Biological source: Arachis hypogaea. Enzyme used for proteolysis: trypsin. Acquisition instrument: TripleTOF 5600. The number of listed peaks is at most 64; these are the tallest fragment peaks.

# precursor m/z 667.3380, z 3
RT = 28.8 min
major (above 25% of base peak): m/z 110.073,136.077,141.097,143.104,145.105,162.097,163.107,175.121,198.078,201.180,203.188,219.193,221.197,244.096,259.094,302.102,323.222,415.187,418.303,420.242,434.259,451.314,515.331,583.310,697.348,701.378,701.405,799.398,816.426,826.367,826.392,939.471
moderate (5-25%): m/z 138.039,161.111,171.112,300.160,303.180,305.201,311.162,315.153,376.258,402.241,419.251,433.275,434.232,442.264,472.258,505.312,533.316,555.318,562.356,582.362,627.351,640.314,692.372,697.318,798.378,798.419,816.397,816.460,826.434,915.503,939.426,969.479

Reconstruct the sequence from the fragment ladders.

Precursor record: m/z 667.3380 | charge 3+ | neutral mass 1998.992 Da.

In the y series, reading runs from the C-terminus and begins at water plus a proton (19.018):
y1 175.121: +156.103 = R
y2 303.180: +128.059 = Q
y3 402.241: +99.061 = V
y4 515.331: +113.090 = L/I
y(n) 701.405: +186.074 = a gap (could be W, or A + D, or E + G, in either order)
Going from the last y ion to the whole peptide (MH+): 1298.59 = a gap that this step does not resolve

b ladder (N-terminus first), start = proton (1.007):
b1 420.242: +419.235 = D with the terminal +304.21
b2 583.310: +163.068 = Y
b3 640.314: +57.004 = G
b4 697.348: +57.034 = G
b5 826.392: +129.044 = E
b6 939.471: +113.079 = L/I

The complement of y 701.405 lies 360.13 from b 939.471: a gap that this step does not resolve

Result: (itraq8)-DYGGEL[gap 360.13][gap 186.074]LVQR, incomplete where a mass is shown. Read L as L or I.

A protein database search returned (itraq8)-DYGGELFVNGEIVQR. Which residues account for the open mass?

FVN weighs 360.180, for the gap of 360.13.
GE weighs 186.064, for the gap of 186.074.
Whole peptide: calculated 1999.032 Da, measured 1998.992.

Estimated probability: 99%
Fragment assignments:
imm Y 136.077
y1 175.121
y2 303.180
y3 402.241
b1 420.242
y4 515.331
a2 555.318
b2 583.310
y5-NH3 627.351
b3 640.314
b4 697.348
y6 701.405
y7-NH3 798.419
b5 826.392
b6 939.471